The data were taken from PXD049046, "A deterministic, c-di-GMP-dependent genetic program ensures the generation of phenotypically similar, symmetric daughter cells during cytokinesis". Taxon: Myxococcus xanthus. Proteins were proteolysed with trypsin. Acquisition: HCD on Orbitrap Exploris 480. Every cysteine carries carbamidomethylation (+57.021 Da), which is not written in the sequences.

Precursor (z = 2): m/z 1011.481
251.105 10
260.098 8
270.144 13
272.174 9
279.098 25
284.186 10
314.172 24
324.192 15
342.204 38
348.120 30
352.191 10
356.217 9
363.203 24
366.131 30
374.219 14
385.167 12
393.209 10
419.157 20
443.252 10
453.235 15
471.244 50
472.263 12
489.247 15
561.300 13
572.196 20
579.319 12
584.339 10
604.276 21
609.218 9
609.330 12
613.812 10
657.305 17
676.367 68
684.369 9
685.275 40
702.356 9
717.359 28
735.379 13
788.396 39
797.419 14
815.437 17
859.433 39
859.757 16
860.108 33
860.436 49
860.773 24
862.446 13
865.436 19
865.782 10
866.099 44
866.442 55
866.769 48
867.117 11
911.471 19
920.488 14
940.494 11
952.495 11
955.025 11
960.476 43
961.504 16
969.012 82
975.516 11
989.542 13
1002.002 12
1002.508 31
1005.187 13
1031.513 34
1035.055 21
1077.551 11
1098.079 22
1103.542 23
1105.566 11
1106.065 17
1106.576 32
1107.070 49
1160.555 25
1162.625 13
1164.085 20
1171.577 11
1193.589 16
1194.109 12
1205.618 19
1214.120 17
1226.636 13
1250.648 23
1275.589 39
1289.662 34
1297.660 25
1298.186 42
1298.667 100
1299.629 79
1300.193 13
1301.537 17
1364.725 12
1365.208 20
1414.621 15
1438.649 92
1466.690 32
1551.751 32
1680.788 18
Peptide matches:
1. EVLEIYDEATAALDDAGAR (0.45)
2. EVLELYDEATAALDDAGAR (0.45)
Precursor neutral mass: 2020.947 Da
Annotated peaks (best match): 1438.649 (y14); 471.244 (b4); 960.476 (y10); 788.396 (y8); 859.433 (y9); 1275.589 (y13); 342.204 (b3); 1031.513 (y11); 1551.751 (y15); 1002.508 (prec-H2O++); 717.359 (y7); 1160.555 (y12); 604.276 (y6); 1680.788 (y16); 489.247 (y5); 324.192 (b3-H2O); 453.235 (b4-H2O); 374.219 (y4); 584.339 (b5); 443.252 (a4)